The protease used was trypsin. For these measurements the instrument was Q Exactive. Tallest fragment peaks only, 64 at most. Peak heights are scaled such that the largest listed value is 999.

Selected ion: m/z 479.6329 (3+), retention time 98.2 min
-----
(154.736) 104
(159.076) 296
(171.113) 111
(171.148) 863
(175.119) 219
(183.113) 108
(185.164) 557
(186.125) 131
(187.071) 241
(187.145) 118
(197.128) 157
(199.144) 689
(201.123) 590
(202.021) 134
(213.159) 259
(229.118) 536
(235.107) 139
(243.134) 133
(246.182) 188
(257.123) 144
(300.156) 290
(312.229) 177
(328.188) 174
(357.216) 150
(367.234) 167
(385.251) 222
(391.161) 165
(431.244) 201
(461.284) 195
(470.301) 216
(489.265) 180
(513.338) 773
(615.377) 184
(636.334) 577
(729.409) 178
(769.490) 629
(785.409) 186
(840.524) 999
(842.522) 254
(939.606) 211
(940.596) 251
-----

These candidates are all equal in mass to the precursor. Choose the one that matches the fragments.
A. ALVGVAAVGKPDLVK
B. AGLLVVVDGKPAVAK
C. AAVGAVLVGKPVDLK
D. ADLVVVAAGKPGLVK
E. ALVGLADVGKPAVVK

Candidate D. Matched b and y ion counts: 1 for A, 0 for B, 0 for C, 9 for D and 2 for E.

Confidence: almost certain
Fragment annotation:
840.524: y_9
513.338: y_5
769.490: y_8
159.076: a_2
300.156: b_3
187.071: b_2
385.251: y_8^2
470.301: y_10^2
939.606: y_10
246.182: y_2
312.229: int LVV
328.188: int DLV
367.234: int PGLV